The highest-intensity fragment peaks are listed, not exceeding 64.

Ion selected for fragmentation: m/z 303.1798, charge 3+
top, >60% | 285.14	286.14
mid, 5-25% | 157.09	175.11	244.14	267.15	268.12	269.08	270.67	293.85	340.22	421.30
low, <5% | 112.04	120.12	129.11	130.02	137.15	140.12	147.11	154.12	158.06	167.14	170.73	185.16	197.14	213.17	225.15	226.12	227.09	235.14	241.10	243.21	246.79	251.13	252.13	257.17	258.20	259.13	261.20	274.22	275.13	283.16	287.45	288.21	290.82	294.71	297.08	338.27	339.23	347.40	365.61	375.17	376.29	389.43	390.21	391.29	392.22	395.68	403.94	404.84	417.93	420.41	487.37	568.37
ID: AHVIFGGAK(+8.01)
Confidence: highly likely, 90%
Not ruled out: nothing close
Mods: a heavy SILAC label on K9 | Calculated monoisotopic mass: 906.5167 Da | Mass error: +1.0 ppm | Protein match: Uncharacterized protein (NWMN_0677, A0A0H3K7H0) | Location: 136-144 | Organism: Staphylococcus aureus | Neutral mass: 906.518 Da
Identified fragments:
120.12 → immonium F
170.73 → y4²⁺
226.12 → y2
244.14 → y5²⁺
283.16 → y3
285.14 → b5²⁺
340.22 → y4
421.30 → b4

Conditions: Organism(s): Staphylococcus aureus subsp. aureus str. Newman. The digestion used trypsin. Dissociation method: CID. Fragment tolerance: 0.5 m/z.